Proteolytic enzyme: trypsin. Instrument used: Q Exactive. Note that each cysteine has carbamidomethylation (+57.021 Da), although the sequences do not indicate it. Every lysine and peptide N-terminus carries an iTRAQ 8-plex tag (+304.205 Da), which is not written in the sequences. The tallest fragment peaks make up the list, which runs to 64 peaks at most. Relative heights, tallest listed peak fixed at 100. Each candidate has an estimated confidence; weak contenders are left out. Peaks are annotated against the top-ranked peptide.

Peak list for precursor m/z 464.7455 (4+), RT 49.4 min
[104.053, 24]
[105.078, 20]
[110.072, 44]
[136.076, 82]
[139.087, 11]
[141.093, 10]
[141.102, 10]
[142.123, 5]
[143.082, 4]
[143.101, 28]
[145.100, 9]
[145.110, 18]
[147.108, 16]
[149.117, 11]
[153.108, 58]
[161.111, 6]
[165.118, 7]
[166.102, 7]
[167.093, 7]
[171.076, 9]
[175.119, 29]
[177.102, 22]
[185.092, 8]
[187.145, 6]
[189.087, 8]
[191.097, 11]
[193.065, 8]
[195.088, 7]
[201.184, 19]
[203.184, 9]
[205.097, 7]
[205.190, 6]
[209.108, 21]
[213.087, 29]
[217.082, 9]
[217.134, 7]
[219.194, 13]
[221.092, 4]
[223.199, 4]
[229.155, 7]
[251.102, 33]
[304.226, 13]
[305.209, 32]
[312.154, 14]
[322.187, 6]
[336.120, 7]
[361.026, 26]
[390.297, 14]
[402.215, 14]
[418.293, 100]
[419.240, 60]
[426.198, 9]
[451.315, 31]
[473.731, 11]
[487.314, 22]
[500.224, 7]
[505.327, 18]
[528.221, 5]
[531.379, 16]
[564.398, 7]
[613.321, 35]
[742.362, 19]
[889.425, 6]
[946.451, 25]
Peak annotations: y(1) +R 175.119 | y(2) +F 322.187 | y(3) +P 419.240 | y(5) +GH 613.321 | y(6) +E 742.362 | y(7) +F 889.425 | y(8) +G 946.451 | y(8)++ 473.731 | b(1) +I 418.293 | b(2) +L 531.379 | y(3)-NH3 402.215 | a(1) 390.297 | internal-GH-CO 167.093 | internal-GF-CO 177.102 | internal-TD-CO 189.087 | internal-GH 195.088 | internal-GF 205.097 | internal-TD 217.082 | internal-YG 221.092 | internal-DYG 336.120 | immonium H 110.072 | immonium Y 136.076
First choice: ILTDYGFEGHPFR (0.99)
PTMs: only the fixed ones; Chemical formula: C80[13C]7H126N21[15N]O23; Theoretical neutral mass: 1854.9571 Da; Precursor mass error: -2.3 ppm; Share of listed intensity explained: 46%; Observed mass: 1854.953 Da